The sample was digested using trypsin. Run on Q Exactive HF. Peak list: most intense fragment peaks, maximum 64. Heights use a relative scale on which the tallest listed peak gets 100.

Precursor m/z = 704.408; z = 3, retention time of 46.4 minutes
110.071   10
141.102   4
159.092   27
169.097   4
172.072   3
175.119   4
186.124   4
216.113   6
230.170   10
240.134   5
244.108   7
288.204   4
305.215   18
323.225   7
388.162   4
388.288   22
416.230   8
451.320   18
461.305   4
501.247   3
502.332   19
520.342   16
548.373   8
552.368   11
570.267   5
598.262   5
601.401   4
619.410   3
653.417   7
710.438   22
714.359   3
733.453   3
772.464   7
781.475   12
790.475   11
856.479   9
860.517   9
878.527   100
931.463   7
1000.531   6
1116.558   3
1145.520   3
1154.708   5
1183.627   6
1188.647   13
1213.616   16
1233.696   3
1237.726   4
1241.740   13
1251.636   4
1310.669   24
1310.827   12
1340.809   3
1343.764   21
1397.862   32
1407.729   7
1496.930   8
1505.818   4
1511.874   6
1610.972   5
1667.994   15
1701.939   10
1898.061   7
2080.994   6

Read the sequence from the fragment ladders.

Neutral mass 2110.202 Da (precursor m/z 704.408, 3+).

The y series is read from the C-terminus and starts from water plus a proton (19.018):
y1 451.320: +432.302 = K(+304.21)
y2 552.368: +101.048 = T
y3 653.417: +101.049 = T
y4 710.438: +57.021 = G
y5 781.475: +71.037 = A
y6 878.527: +97.052 = P
y7 1310.827: +432.300 = K(+304.21)
y8 1397.862: +87.035 = S
y9 1496.930: +99.068 = V
y10 1610.972: +114.042 = N
y11 1667.994: +57.022 = G
Spacing between the final y ion and MH+: 443.22 = a gap of unknown composition

b series, reading in from the N-terminus, initial value a proton (1.007):
b ion 501.247: +500.240 = a gap of unknown composition
b ion 714.359: +213.112 = a gap (could be G + R, or N + V, in either order)
b ion 1233.696: +519.337 = a gap (could be K(+304.21) + S, in either order)

From these steps alone: [443.22 Da]GNVSK(tmtpro)PAGTTK(tmtpro).

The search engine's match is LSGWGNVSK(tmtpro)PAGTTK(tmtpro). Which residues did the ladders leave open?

Gap 443.22 -> LSGW (443.217)
Peptide mass: 2110.203 Da (calculated).

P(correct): 99%
Labelled peaks:
int(PA-CO)	141.102
imm(W)	159.092
int(PA)	169.097
int(GN)	172.072
int(GW-CO)	216.113
b3-H2O	240.134
int(GW)	244.108
whole tag	305.215
int(SGWG)	388.162
y1	451.320
b5	501.247
int(SK(tmtpro)-H2O)	502.332
int(SK(tmtpro))	520.342
y2	552.368
b6-NH3	598.262
int(K(tmtpro)PA)	601.401
int(VSK(tmtpro))	619.410
y3	653.417
y4	710.438
b7	714.359
int(NVSK(tmtpro))	733.453
y5	781.475
y6-H2O	860.517
y6	878.527
b9	1233.696
y7	1310.827
y8	1397.862
y9	1496.930
y10	1610.972
y11	1667.994